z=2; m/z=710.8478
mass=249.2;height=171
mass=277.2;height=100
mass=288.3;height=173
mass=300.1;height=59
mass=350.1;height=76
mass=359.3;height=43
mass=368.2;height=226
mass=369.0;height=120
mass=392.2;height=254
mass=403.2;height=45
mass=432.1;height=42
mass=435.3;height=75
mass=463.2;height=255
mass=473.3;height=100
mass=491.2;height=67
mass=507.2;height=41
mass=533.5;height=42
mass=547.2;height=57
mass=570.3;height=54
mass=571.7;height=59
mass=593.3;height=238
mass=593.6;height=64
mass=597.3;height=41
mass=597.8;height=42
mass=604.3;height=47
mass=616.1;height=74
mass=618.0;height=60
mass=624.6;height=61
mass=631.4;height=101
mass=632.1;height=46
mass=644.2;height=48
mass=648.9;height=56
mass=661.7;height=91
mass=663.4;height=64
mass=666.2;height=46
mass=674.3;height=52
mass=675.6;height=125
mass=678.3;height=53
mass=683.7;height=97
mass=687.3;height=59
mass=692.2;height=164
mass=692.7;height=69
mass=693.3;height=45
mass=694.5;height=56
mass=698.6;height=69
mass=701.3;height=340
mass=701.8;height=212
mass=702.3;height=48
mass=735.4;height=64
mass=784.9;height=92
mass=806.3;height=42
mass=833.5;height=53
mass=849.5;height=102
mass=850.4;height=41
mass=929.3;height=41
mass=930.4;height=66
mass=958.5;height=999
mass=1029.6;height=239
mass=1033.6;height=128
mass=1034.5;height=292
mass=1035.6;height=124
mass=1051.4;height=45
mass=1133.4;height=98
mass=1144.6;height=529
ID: IYDAPTEEVDLR
P(correct): 99%
Chemical formula: C62H97N15O23; Monoisotopic mass: 1419.6882 Da; Error: -5.0 ppm; Matched intensity: 43%; Bond coverage: 6 of 11; Observed mass: 1419.681 Da
Assignments: 288.3 (y2) | 403.2 (y3) | 631.4 (y5) | 958.5 (y8) | 1029.6 (y9) | 1144.6 (y10) | 277.2 (b2) | 392.2 (b3) | 463.2 (b4) | 1133.4 (b10) | 249.2 (a2) | 435.3 (a4) | 701.8 (parent-H2O²⁺)

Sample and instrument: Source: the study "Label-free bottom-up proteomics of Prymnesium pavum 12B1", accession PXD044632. This one is from Prymnesium parvum. The sample: strain: 12B1; material: lyophilized cell pellet; extract: tryptic peptides (urea/SDS lysate). Protease used: trypsin. Fragment spectra were generated by CID and measured on Orbitrap Fusion. Fragment masses are of low resolution, good to about 0.5 m/z.